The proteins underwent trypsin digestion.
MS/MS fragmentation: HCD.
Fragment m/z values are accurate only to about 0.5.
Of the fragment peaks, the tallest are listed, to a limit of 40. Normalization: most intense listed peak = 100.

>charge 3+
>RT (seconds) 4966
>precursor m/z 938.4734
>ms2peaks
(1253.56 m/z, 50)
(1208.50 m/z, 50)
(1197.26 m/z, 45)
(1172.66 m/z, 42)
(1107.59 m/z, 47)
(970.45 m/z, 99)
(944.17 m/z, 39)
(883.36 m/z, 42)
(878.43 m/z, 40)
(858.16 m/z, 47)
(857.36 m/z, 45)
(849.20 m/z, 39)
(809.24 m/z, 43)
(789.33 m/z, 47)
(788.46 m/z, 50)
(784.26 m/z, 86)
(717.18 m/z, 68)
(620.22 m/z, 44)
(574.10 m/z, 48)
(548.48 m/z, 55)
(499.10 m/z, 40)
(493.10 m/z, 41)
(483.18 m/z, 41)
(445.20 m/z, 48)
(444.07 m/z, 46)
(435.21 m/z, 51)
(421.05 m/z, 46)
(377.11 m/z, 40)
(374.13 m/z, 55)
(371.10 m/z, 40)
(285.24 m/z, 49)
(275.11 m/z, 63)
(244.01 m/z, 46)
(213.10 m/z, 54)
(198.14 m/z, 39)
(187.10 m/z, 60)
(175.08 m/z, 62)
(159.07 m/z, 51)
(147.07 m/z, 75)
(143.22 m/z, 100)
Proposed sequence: [Carbamidomethyl]-LNC[Carbamidomethyl]EVLGVSVDSQFTHLAWINTPR (low)
Marked peaks:
* 143.22 = a1 or b2^2+
* 159.07 = imm(W)
* 175.08 = y1
* 285.24 = b2
* 445.20 = b3
* 574.10 = b4
* 857.36 = y7
* 970.45 = y8
* 1107.59 = y9
* 1208.50 = y10